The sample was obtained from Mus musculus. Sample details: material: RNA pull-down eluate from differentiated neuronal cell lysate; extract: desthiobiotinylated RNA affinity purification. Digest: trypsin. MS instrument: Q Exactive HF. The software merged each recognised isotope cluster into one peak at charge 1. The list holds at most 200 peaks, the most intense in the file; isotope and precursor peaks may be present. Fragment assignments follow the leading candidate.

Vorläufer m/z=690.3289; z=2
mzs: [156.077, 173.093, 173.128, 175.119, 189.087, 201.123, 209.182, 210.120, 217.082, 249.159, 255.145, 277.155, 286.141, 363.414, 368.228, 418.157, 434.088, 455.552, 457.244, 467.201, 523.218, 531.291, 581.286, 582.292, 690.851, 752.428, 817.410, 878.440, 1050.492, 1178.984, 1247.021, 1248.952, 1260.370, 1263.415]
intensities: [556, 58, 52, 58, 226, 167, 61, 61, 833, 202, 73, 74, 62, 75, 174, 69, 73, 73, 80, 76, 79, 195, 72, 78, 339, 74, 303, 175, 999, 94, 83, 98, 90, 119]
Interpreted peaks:
m/z 156.077: y1
m/z 255.145: y2
m/z 368.228: y3
m/z 531.291: y4
m/z 878.440: y7
m/z 1050.492: y9
m/z 582.292: y10++
m/z 217.082: b2
m/z 189.087: a2
m/z 249.159: YL-CO internal
m/z 277.155: YL internal
m/z 286.141: DIG internal
Call: TDIGDTM(ox)VYLVH (99%)
PTMs: oxidation on M7
Chemical formula: C60H94N14O21S
Error: -0.4 ppm
Matched intensity: 62%
Source protein: Leucine--tRNA ligase, cytoplasmic (Lars1, Q8BMJ2)
Location: 1167-1178
Organism: Mus musculus
Residues whose order the peaks leave open: T1-D2, G4-D5, T6-V8